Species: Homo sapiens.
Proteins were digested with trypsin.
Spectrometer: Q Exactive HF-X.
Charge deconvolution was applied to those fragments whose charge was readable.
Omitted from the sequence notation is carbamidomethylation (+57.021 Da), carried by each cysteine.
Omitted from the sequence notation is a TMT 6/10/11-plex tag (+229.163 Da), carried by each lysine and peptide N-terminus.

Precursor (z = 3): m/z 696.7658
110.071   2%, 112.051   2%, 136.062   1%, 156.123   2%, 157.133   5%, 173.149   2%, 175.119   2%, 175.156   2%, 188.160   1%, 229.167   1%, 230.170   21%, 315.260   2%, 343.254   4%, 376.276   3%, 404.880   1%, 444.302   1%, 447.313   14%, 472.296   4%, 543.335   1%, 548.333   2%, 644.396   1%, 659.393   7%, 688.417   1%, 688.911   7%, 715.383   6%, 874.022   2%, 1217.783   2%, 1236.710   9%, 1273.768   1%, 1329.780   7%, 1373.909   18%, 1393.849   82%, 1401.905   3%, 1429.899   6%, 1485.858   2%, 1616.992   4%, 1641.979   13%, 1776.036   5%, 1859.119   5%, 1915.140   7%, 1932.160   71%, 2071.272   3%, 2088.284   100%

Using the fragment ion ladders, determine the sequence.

The precursor appears at m/z 696.7658 with charge 3+; its neutral mass is 2087.276 Da.

y ions, from the C-terminus, starting at water plus a proton (19.018):
y1 376.276: +357.258 = K(+229.16)
y2 447.313: +71.037 = A
y4 659.393: +212.080 = tentatively D + P, order unknown
y6 1373.909: +714.516 = possibly K(+229.16) + K(+229.16)
y(n) 1616.992: +243.083 = tentatively D + Q, or E + N, or G + W, order unknown
From the last y ion to the intact peptide (MH+): 471.29 = tentatively E + L/I, after taking off the terminal +229.16, order unknown

b-ion ladder, read starting at the N-terminus, from a single proton (1.007):
b1 343.254: +342.247 = L/I with the terminal +229.16
b2 472.296: +129.042 = E
b3 543.335: +71.039 = A
b5 715.383: +172.048 = tentatively D + G, order unknown
b7 1429.899: +714.516 = possibly K(+229.16) + K(+229.16)
b9 1641.979: +212.080 = tentatively D + P, order unknown
Beyond the last b ion, up to the whole peptide (MH+, less water): 428.29 = tentatively A + K(+229.16), order unknown

Reading, N- to C-terminus: LEA(172.048 Da)(714.516 Da)(212.080 Da)AK (unresolved stretches are given as masses). Any L could be I.

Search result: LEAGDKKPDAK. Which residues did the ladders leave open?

- GD: calculated 172.048, observed 172.048
- K(tmt)K(tmt): calculated 714.516, observed 714.516
- PD: calculated 212.080, observed 212.080
Total: 2087.276 Da calculated, 2087.276 Da from the precursor.

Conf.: high
Peak annotations: 2088.284 [parent]; 230.170 [whole tag]; 1373.909 [y6]; 447.313 [y2]; 1641.979 [b9]; 659.393 [y4]; 715.383 [b5]; 1429.899 [b7]; 472.296 [b2]; 1616.992 [y9]; 343.254 [b1]; 376.276 [y1]; 1401.905 [a7]; 315.260 [a1]; 543.335 [b3]; 444.302 [a2]